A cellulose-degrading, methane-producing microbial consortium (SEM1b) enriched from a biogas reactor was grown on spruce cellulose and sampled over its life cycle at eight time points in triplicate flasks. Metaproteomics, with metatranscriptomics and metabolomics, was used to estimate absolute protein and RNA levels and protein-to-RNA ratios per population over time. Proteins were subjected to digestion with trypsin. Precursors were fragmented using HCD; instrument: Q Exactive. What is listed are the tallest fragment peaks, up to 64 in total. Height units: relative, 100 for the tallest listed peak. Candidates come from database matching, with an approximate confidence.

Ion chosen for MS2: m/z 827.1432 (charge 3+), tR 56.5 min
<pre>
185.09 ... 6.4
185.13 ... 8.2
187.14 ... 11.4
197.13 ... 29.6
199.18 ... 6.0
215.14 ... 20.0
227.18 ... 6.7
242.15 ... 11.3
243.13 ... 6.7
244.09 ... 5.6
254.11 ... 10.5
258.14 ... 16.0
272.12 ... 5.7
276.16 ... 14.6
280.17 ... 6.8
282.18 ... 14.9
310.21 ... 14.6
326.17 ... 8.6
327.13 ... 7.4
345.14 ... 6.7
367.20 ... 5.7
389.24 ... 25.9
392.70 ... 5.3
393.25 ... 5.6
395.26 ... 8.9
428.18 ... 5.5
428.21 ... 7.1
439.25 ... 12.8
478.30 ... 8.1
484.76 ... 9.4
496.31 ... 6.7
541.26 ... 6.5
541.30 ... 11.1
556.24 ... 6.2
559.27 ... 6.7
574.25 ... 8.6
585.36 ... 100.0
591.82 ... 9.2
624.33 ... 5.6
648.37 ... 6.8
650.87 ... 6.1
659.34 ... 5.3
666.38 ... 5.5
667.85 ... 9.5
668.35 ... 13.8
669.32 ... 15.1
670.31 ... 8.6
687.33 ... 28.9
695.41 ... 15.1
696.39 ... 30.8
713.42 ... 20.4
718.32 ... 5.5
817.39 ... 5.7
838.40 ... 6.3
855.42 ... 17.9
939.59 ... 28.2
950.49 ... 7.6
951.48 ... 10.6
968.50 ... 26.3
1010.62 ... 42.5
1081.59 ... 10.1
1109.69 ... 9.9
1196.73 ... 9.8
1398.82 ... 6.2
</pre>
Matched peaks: 276.16: y2 +EK, 389.24: y3 +L, 585.36: y5 +PV, 713.42: y6 +Q, 939.59: y8 +LL, 1010.62: y9 +A, 1109.69: y10 +V, 1196.73: y11 +S, 1398.82: y13 +TT, 215.14: b2 +IT, 559.27: b5 +ENT, 687.33: b6 +Q, 855.42: b8 +PA, 968.50: b9 +I, 1081.59: b10 +L, 258.14: y2-H2O, 695.41: y6-H2O, 696.39: y6-NH3, 197.13: b2-H2O, 326.17: b3-H2O, 541.26: b5-H2O, 669.32: b6-H2O, 670.31: b6-NH3, 838.40: b8-NH3, 950.49: b9-H2O, 951.48: b9-NH3, 187.14: a2, 185.13: AI internal, 199.18: IL-CO internal, 227.18: IL internal, 242.15: LQ internal, 243.13: LE internal, 244.09: EN internal, 282.18: PAI internal, 310.21: PVL internal, 327.13: TEN-H2O internal, 345.14: TEN internal, 395.26: PAIL internal, 439.25: PVLE internal, 496.31: PAILT internal
Top hit: ITENTQPAILTTSVALLQPVLEK
Estimated confidence: 99%
Runners-up: none
Modified residues: none; Chemical formula: C111H191N27O36; Explained intensity: 79%; Bond coverage: 14 of 22; Species: Acetivibrio thermocellus; Stretches of unproven order: I1-T2, E3-T5, P7-A8, P19-V20, E22-K23